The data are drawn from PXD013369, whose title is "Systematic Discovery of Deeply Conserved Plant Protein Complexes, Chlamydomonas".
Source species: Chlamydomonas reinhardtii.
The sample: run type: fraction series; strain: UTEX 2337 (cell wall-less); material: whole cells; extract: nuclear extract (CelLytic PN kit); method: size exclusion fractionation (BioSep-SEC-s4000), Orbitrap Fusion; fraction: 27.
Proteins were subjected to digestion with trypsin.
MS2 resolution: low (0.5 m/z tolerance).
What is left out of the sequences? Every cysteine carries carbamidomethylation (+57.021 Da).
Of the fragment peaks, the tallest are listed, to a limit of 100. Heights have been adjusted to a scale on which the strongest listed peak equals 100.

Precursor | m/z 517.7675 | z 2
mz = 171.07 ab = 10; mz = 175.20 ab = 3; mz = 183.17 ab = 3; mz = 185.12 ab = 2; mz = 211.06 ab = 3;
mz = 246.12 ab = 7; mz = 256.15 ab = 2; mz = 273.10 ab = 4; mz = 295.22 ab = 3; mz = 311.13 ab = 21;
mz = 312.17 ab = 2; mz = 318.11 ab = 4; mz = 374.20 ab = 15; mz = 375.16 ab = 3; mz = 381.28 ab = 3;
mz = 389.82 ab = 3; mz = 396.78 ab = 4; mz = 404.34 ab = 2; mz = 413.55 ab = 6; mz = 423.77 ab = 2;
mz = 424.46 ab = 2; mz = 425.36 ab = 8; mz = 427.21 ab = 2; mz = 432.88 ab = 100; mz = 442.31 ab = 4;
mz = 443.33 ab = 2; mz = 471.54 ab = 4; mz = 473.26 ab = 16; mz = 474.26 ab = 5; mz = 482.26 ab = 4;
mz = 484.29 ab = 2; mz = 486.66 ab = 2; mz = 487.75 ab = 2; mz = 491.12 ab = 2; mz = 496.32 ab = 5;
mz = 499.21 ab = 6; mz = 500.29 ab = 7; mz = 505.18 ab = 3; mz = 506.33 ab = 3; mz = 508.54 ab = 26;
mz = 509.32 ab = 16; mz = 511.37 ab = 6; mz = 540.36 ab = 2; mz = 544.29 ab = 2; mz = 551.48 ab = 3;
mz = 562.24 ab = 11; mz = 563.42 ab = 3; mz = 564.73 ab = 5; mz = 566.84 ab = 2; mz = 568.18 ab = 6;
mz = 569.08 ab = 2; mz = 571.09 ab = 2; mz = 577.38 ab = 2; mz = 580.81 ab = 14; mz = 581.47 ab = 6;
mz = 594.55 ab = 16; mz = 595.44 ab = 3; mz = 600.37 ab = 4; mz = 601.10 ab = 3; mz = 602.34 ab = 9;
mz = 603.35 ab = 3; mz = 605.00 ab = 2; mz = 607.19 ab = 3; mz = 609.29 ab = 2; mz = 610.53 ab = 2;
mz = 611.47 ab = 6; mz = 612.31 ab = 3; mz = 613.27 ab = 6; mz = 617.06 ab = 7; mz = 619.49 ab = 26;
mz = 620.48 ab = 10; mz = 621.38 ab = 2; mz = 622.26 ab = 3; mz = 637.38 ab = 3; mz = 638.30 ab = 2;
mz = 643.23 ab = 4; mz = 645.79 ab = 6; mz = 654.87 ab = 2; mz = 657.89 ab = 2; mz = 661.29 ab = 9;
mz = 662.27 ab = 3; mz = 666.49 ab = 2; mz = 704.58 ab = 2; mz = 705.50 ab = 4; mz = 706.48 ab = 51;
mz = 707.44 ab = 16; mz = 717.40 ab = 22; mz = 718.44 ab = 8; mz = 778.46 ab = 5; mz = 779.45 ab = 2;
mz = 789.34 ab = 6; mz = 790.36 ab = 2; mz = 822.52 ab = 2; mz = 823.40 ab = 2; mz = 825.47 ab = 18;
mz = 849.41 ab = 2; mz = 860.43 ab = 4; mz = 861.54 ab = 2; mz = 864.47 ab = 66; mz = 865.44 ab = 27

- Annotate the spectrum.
  y1 = 175.20, y2 = 246.12, y3 = 374.20, y4 = 473.26, y5 = 602.34, y6 = 717.40, y7 = 864.47, y7++ = 432.88, b2 = 171.07, b3 = 318.11, b5 = 562.24, b6 = 661.29, b7 = 789.34, b8 = 860.43, y3 isotope = 375.16, y4 isotope = 474.26, b5 isotope = 563.42, y5 isotope = 603.35, b6 isotope = 662.27, y6 isotope = 718.44, b7 isotope = 790.36, b8 isotope = 861.54, y7 isotope = 865.44

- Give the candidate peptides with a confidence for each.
  AVFDEVQAR
Conf.: firm

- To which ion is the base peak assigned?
  m/z 432.88 is due to y7++, that is, the last 7 residues (FDEVQAR), charge 2+.

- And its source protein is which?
  Uncharacterized protein (CHLRE_07g351000v5, A0A2K3DLB1), residues 854 to 862.

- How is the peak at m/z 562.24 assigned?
  Assignment for m/z 562.24: b5, i.e. the first 5 residues (AVFDE), charge 1+.